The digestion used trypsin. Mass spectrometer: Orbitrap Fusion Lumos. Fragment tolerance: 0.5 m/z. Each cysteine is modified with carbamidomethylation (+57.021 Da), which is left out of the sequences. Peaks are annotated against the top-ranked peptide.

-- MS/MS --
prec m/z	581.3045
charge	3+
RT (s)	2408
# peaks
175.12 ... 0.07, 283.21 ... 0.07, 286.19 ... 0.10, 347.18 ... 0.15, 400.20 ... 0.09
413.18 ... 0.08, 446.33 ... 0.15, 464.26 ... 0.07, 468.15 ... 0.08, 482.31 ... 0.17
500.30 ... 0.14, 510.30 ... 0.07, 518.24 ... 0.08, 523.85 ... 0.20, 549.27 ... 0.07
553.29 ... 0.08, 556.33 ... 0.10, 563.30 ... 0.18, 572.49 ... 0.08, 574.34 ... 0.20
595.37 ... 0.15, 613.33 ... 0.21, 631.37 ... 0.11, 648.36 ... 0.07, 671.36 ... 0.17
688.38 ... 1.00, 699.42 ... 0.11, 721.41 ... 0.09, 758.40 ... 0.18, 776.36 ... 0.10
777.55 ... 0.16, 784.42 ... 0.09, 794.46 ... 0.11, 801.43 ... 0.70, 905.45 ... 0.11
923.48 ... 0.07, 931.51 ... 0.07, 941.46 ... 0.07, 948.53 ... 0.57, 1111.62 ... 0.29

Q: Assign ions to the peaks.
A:
y3 347.18
y4 446.33
y5 574.34
y6 688.38
y7 801.43
y8 948.53
y9 1111.62
b5 518.24
b6 631.37
b7 794.46
b8 941.46
y6-NH3 671.36
y7-NH3 784.42
y8-NH3 931.51
b3-H2O 286.19
b4-NH3 400.20
b5-H2O 500.30
b7-H2O 776.36
b8-H2O 923.48
a2 175.12
y9++ or y5-H2O 556.33
b6-H2O or y10++ 613.33

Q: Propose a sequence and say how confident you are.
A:
#1 DSTLTLYFINQVAEK, probability 0.99

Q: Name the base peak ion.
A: The peak at m/z 688.38 belongs to y6, i.e. the last 6 residues (NQVAEK), charge 1+.

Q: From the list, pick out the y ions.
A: y3, y4, y5, y6, y7, y8 and y9.

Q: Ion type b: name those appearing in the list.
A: b5, b6, b7 and b8.